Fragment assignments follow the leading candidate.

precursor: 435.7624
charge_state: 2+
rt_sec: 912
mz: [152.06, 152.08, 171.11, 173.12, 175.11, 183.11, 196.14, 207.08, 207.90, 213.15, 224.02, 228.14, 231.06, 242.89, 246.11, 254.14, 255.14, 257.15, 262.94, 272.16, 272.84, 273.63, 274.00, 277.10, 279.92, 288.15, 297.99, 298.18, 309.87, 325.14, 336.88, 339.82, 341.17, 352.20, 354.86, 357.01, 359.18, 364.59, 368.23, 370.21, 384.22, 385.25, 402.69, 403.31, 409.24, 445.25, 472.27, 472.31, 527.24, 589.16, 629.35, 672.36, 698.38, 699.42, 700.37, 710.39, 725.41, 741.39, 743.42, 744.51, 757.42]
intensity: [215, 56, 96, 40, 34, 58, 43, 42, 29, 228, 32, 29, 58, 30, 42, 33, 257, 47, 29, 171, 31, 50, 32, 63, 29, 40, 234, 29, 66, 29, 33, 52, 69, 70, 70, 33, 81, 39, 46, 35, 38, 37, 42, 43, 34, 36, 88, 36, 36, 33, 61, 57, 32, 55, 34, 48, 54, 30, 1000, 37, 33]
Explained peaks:
* 175.11 = y1
* 246.11 = y2
* 359.18 = y3
* 472.27 = y4
* 757.42 = y7
* 171.11 = b2
Assignment: IGDLLLAR
Conf.: 90%
Other contenders: -
Modified residues: none
Intensity explained: 8%
Backbone bonds with an ion: 6 of 7

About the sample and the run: The analysed material came from Gallus gallus. Conditions of this sample: strain: Hy-line Brown; material: serum; heat stress: chronic cyclic 27-35 °C; method: nanoLC-MS/MS Q-TOF positive mode. The enzyme used for digestion was trypsin. Low-resolution MS/MS; allow 0.5 m/z on fragment masses.